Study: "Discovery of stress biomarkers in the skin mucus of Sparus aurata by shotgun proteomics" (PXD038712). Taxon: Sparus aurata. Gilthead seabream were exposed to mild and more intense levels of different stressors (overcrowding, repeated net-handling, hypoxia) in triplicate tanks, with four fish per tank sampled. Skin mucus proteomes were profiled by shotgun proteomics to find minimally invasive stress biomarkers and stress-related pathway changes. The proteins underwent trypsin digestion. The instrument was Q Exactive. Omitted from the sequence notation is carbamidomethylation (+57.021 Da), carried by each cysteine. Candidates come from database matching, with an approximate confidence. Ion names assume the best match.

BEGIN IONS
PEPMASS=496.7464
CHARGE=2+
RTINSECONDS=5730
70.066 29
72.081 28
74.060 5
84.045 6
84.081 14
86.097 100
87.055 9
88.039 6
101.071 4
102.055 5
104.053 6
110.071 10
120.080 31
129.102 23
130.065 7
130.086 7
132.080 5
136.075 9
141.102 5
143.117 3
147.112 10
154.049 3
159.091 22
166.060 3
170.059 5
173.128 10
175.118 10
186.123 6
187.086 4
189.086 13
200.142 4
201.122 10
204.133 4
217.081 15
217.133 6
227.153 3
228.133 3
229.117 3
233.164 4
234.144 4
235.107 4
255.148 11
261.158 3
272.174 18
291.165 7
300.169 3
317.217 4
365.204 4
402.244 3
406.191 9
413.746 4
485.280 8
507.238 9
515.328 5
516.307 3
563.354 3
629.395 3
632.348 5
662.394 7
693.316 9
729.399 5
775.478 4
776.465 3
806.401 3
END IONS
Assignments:
147.112  y1 +K
234.144  y2 +S
291.165  y3 +G
406.191  y4 +D
507.238  y5 +T
693.316  y6 +W
806.401  y7 +L
300.169  b2 +WL
129.102  y1-H2O
130.086  y1-NH3
272.174  a2
74.060  T immonium
84.081  K-NH3 immonium
86.097  L/I immonium
88.039  D immonium
159.091  W immonium
Peptide candidates:
#1 WLWTDGSK	high
Modified residues: none
Formula: C47H65N11O13
Precursor error: +1.9 ppm
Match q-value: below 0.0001
Protein: Galactose-specific lectin nattectin-like (LOC115584950, A0A671U4X7)
Residues: 108-115
Order not shown by the fragments: none